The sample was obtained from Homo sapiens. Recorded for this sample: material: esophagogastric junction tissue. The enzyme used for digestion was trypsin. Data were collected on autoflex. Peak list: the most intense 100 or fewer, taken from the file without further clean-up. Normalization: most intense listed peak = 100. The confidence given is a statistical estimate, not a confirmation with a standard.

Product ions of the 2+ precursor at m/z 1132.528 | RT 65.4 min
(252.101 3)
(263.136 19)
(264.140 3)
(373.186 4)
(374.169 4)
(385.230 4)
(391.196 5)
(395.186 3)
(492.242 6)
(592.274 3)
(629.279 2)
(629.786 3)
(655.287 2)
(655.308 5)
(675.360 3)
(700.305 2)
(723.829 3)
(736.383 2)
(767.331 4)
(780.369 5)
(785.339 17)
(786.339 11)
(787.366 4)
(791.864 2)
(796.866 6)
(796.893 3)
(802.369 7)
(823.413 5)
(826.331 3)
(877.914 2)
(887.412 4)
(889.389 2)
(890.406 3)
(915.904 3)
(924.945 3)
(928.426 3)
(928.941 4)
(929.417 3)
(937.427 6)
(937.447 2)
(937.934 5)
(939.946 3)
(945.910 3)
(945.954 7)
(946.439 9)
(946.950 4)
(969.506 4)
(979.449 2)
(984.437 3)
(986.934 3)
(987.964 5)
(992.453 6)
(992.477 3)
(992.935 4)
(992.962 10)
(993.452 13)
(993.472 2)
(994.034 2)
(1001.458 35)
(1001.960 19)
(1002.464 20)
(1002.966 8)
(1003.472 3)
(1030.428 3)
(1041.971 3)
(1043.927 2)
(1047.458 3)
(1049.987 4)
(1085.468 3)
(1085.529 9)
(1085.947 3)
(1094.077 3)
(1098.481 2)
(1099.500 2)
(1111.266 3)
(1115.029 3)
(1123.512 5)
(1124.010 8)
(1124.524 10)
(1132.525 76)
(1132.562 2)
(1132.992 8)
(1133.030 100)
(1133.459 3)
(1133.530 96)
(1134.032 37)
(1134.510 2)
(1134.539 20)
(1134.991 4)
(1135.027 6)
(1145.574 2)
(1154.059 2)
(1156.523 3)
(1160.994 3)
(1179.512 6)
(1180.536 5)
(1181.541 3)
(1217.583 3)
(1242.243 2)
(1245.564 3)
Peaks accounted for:
* 263.136 = y2
* 391.196 = y3
* 492.242 = y4
* 655.308 = y5
* 802.369 = y6
* 889.389 = y7
* 1085.529 = y9
* 785.339 = b7
* 979.449 = b9
* 1179.512 = b11
* 937.427 = b17^2+
* 1001.458 = b18^2+
* 1049.987 = b19^2+
* 373.186 = y3-H2O
* 374.169 = y3-NH3
* 767.331 = b7-H2O
* 629.786 = b12-H2O^2+
* 796.866 = b15-NH3^2+
* 877.914 = b16-H2O^2+
* 928.426 = b17-H2O^2+
* 992.453 = b18-H2O^2+
* 992.962 = b18-NH3^2+
* 1123.512 = precursor-H2O^2+
* 1124.010 = precursor-NH3^2+
* 1132.525 = precursor^2+
* 264.140 = y2 13C
* 786.339 = b7 13C
* 937.934 = b17^2+ 13C
* 993.472 = b18-NH3^2+ 13C
* 1001.960 = b18^2+ 13C
* 1002.464 = b18^2+ 13C2
* 1002.966 = b18^2+ 13C3
* 1133.030 = precursor^2+ 13C
* 1133.530 = precursor^2+ 13C2
* 1134.032 = precursor^2+ 13C3
Possible sequences: {"ERPGSEEPPAEPVSFYTQPF": "high"}
PTMs: none
Elemental formula: C103H146N24O34
Monoisotopic mass: 2263.0433 Da
Intensity explained: 69%
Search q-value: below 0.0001
Protein match: Aminopeptidase B (RNPEP, Q9H4A4)
Taxon: Homo sapiens
Residues whose order the peaks leave open: E1-E7, A10-E11, P12-V13